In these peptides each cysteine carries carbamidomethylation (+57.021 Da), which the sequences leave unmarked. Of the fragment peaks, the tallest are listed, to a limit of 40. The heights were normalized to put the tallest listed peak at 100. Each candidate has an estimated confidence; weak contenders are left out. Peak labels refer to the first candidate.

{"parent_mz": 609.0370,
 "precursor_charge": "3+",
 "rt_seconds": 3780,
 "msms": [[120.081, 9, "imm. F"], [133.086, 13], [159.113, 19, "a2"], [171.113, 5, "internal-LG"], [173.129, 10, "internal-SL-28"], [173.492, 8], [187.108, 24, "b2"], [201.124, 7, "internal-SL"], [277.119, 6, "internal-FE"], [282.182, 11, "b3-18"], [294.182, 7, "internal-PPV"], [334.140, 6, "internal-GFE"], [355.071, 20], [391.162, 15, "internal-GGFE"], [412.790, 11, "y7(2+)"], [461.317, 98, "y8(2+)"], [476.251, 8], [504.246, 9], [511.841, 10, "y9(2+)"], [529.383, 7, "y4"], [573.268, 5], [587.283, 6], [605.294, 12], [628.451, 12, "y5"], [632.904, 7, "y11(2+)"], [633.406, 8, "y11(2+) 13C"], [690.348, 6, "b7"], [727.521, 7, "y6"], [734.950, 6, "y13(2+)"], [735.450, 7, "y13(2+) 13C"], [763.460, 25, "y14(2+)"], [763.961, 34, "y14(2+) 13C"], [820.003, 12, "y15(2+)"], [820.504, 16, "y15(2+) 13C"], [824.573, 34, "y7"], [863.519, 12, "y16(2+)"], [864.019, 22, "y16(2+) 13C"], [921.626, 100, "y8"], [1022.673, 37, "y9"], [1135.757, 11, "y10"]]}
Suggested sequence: VSLGGFEITPPVVLRLK
Conf.: very high
Modifications: none; Elemental formula: C86H145N21O22; Monoisotopic mass: 1824.0873 Da; Precursor mass error: +1.0 ppm; Matched intensity: 88%; Bonds covered: 12 of 16; Organism: Homo sapiens; Termini: one end was not made by the enzyme

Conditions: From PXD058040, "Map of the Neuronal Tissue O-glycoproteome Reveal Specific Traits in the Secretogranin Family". Source species: Homo sapiens. Conditions of this sample: strain: SH-SY5Y; material: conditioned culture medium (secretome); genotype: wild type; medium: serum-free RPMI. Protease used: trypsin. How were the spectra acquired? On Orbitrap Fusion, using HCD.